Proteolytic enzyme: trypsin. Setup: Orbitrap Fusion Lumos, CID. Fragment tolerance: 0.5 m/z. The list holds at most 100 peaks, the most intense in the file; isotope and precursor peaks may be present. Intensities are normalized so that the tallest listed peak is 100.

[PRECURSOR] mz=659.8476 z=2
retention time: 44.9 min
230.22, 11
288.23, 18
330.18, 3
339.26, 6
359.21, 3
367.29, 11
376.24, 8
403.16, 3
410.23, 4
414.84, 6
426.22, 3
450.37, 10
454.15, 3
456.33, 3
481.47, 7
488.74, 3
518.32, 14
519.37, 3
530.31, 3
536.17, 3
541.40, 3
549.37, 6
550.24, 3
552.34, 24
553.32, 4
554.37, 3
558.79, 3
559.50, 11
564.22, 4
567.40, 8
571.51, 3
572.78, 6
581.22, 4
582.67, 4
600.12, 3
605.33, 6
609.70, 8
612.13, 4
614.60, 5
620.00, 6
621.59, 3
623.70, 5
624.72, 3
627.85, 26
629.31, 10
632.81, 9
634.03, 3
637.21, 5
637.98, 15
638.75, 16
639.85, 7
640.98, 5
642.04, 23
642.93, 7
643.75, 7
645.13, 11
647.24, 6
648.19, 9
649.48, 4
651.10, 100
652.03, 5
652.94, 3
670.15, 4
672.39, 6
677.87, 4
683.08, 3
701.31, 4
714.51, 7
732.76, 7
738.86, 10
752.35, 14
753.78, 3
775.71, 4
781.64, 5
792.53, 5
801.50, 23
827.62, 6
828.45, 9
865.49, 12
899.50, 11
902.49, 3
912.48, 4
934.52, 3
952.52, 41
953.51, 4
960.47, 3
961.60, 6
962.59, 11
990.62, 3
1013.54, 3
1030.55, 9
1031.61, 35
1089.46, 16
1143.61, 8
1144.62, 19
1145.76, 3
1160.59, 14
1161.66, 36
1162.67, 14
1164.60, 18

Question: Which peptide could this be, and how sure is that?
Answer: [TMT6plex]-HSLFNAMNR, 99%

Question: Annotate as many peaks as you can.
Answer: a(1) 339.26 | b(1) 367.29 | a(2) 426.22 | b(6) 2+ 450.37 | b(3)-H2O 549.37 | b(3)-H2O 13C 550.24 | b(3) 567.40 | y(5) 605.33 | prec-H2O 2+ 651.10 | b(4) 714.51 | y(6) 752.35 | b(5) 828.45 | y(7) 865.49 | b(6) 899.50 | y(8)-H2O 934.52 | y(8) 952.52 | y(8) 13C 953.51 | b(7)-NH3 1013.54 | b(7) 1030.55 | b(8) 1144.62 | b(8) 13C 1145.76

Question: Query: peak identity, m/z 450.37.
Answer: The signal at m/z 450.37 corresponds to b(6) 2+, namely the first 6 residues (HSLFNA), charge 2+.

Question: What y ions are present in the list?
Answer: y5, y6, y7 and y8.

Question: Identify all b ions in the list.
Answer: b1, b3, b4, b5, b6, b7 and b8.